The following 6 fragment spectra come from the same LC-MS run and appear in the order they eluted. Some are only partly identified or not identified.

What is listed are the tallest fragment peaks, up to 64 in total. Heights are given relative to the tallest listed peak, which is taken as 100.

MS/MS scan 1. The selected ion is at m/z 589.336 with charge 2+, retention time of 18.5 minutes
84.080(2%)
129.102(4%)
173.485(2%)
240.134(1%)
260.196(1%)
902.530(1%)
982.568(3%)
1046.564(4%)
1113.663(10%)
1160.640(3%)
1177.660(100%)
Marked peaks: none
Potential peptides: not identified

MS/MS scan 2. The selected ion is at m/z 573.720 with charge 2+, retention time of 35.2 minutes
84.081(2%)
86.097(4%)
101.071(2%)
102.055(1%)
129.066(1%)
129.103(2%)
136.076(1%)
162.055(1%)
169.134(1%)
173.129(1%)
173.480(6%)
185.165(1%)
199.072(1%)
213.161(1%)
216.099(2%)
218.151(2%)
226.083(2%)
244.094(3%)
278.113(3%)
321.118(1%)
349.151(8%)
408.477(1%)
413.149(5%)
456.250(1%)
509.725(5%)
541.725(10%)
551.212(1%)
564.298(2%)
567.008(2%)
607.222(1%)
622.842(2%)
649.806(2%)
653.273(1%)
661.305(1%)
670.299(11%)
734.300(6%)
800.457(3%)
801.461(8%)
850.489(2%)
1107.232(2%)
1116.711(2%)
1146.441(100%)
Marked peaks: none
Potential peptides: no peptide assigned

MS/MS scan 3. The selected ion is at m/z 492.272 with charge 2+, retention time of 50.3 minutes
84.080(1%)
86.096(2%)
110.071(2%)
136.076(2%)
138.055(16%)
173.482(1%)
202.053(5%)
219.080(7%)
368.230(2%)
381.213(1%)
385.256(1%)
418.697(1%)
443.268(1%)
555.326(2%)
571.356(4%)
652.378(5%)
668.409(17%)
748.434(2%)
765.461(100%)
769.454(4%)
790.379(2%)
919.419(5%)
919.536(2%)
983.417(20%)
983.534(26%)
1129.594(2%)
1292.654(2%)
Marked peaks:
219.08,y2 +CP
555.33,b5
652.38,b6 +P
765.46,b7 +L
748.43,b7-NH3
983.53,p
86.10,imm L/I
Potential peptides:
- TLRPSPLCP | 80%

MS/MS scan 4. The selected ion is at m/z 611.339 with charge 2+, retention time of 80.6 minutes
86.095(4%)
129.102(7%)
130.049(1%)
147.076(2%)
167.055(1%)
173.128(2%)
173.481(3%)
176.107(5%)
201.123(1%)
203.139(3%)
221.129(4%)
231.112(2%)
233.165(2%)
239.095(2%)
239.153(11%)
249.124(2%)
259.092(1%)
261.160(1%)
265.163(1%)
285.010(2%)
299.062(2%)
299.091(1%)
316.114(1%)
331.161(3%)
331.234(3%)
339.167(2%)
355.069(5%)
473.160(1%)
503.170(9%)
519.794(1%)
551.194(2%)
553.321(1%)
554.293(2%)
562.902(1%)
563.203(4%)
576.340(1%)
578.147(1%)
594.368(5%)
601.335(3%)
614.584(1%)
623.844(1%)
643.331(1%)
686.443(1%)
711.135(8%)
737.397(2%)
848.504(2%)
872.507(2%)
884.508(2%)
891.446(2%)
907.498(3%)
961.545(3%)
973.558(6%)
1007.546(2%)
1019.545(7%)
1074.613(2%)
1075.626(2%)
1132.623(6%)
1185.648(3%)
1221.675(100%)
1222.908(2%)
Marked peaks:
203.14,y2 +LA
331.23,y3 +K
686.44,y6 +ELL
872.51,y8 +GE
973.56,y9 +T
1074.61,y10 +T
249.12,b2 +FT
891.45,b8
1019.55,b9 +K
1132.62,b10 +L
231.11,b2-H2O
221.13,a2
1221.68,p
86.10,imm L/I
Potential peptides:
- FTTGEELLKLA | 98%
Modifications: none

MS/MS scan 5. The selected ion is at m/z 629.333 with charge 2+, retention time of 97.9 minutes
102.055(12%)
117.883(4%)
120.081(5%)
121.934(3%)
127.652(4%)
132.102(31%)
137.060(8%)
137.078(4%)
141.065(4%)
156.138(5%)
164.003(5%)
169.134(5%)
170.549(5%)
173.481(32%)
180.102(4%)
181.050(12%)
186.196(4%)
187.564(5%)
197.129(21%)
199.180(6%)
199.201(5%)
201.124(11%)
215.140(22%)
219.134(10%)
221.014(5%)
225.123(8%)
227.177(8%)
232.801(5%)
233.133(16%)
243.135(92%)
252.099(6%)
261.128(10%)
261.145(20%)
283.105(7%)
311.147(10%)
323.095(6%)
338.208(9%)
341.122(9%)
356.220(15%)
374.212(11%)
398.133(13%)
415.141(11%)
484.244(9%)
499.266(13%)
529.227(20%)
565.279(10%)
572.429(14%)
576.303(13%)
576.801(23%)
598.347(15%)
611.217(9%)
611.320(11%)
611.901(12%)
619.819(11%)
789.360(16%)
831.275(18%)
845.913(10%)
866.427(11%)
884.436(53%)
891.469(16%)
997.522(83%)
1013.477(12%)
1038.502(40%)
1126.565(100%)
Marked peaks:
132.10,y1 +L
261.15,y2 +E
789.36,y7
243.14,b2 +EL
356.22,b3 +I
598.35,b5 +LE
884.44,b8 +GND
997.52,b9 +I
1126.57,b10 +E
225.12,b2-H2O
338.21,b3-H2O
866.43,b8-H2O
102.06,a1
215.14,a2
199.18,internal-LI-CO
227.18,internal-LI
Potential peptides:
- ELILEGNDIEL | 98%
Modifications: none

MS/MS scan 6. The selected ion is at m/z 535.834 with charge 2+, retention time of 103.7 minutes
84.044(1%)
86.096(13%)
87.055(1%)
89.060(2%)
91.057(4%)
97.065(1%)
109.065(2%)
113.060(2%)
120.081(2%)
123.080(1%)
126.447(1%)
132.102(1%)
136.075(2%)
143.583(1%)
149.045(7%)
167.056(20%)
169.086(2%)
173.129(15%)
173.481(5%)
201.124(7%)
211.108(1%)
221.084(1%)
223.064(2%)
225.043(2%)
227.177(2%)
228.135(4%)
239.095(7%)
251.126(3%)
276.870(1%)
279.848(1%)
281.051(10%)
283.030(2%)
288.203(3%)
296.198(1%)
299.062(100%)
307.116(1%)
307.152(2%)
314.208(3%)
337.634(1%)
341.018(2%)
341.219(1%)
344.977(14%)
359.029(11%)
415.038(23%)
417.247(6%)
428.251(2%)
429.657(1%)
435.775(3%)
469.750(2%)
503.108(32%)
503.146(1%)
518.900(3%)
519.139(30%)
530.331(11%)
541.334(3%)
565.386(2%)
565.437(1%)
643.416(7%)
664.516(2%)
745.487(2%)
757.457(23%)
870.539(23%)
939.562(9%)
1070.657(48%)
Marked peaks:
132.10,y1 +I
417.25,y3 +RE
530.33,y4 +L
643.42,y5 +L
757.46,y6 +N
870.54,y7 +I
435.78,y7^2
201.12,b2 +LS
314.21,b3 +I
428.25,b4 +N
541.33,b5 +L
939.56,b8 +LRE
296.20,b3-H2O
173.13,a2
1070.66,p
341.22,internal-INL
84.04,imm E-H2O
86.10,imm L/I
87.06,imm N
Potential peptides:
- LSINLLREI | 98%
Modifications: none

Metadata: Source species: Homo sapiens. Sample details: run type: fraction series; strain: SK-N-MC expressing HLA-A*02:01; material: cells; health: Ewing sarcoma; treatment: untreated; extract: HLA class I peptides (bb7.2 immunoprecipitation); fraction: 10. Undigested sample; no protease applied. Recorded on Orbitrap Fusion.